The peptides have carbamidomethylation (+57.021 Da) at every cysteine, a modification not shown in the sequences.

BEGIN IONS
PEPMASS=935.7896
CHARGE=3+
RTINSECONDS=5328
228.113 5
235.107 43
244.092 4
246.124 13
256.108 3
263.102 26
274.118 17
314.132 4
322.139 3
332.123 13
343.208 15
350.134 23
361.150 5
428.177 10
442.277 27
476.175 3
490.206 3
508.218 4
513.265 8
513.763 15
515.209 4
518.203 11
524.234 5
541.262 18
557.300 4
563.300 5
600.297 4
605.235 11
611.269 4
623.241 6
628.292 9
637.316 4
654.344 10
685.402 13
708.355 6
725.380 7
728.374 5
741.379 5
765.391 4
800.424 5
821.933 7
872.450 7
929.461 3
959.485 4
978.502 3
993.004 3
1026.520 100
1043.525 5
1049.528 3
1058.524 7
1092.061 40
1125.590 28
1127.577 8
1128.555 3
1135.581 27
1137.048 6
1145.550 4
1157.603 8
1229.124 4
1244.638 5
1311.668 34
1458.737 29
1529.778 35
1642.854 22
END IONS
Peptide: DFSWSPTDNIIAFWVPEDKDVPAR, probability 0.99
Modifications: none | Chemical formula: C130H185N31O39 | Monoisotopic mass: 2804.3446 Da | Mass error: +0.8 ppm | From protein: Eukaryotic translation initiation factor 3 subunit B (A0A7M7GFP2) | Protein positions: 343-366 | Species: Nasonia vitripennis | Precursor neutral mass: 2804.347 Da | Residues whose order the peaks leave open: D1-F2, D8-I10, P22-R24
What each peak is: 235.11 is a2, 246.12 is internal SW-CO, 256.11 is internal SW-H2O, 263.10 is b2, 274.12 is internal SW, 314.13 is internal PTD, 322.14 is a3, 332.12 is b3-H2O, 343.21 is y3, 350.13 is b3, 361.15 is internal SWS, 428.18 is internal PTDN, 442.28 is y4, 508.22 is internal FSWS, 513.76 is y9++, 518.20 is b4-H2O, 541.26 is internal PTDNI, 557.30 is y5, 563.30 is y10++, 605.24 is b5-H2O, 623.24 is b5, 654.34 is internal PTDNII, 685.40 is y6, 765.39 is y13++, 800.42 is y7, 821.93 is y14++, 929.46 is y8, 993.00 is y17++, 1026.52 is y9, 1043.53 is y18++, 1092.06 is y19++, 1125.59 is y10, 1135.58 is y20++, 1311.67 is y11, 1458.74 is y12, 1529.78 is y13, 1642.85 is y14

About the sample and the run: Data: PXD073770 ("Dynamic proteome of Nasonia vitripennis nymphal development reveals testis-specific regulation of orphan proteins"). Taxonomy: Nasonia vitripennis. Enzyme: trypsin. The instrument used was Q Exactive HF.